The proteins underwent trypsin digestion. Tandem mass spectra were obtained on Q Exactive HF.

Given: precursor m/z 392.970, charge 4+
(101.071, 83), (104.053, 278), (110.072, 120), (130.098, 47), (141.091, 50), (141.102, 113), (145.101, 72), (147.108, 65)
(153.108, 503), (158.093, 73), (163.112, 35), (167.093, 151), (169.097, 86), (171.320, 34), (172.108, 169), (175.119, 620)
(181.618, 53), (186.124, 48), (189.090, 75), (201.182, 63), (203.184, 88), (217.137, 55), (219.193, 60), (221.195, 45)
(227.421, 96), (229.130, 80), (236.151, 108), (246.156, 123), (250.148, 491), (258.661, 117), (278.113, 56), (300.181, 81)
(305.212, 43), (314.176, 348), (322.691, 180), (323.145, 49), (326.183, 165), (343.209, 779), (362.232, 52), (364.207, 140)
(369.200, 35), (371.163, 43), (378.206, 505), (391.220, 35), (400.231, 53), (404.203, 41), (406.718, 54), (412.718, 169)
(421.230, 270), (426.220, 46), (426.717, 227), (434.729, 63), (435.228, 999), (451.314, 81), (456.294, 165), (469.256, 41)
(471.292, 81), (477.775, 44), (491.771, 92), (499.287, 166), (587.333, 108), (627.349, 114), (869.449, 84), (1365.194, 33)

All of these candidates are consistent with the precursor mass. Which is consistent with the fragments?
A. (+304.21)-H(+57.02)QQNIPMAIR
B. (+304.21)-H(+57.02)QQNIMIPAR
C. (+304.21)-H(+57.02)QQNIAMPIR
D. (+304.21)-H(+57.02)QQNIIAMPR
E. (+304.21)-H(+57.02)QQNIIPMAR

B. Match counts for b and y ions: 10 for A, 14 for B, 10 for C, 10 for D and 11 for E.

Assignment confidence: 90%
Explained peaks: {"101.07": "Imm-Q", "104.05": "Imm-M", "110.07": "Imm-H", "141.10": "internal-PA-CO", "158.09": "y1-NH3", "169.10": "internal-PA", "172.11": "y3²⁺", "175.12": "y1", "229.13": "y2-NH3", "246.16": "y2", "250.15": "b1²⁺", "305.21": "tag ion", "314.18": "b2²⁺", "326.18": "y3-NH3", "343.21": "y3", "369.20": "b3-H2O²⁺", "378.21": "b3²⁺", "426.22": "b4-H2O²⁺", "426.72": "b4-NH3²⁺", "435.23": "b4²⁺", "456.29": "y4", "471.29": "a1", "491.77": "b5²⁺", "499.29": "b1", "587.33": "y5", "627.35": "b2", "869.45": "b4"}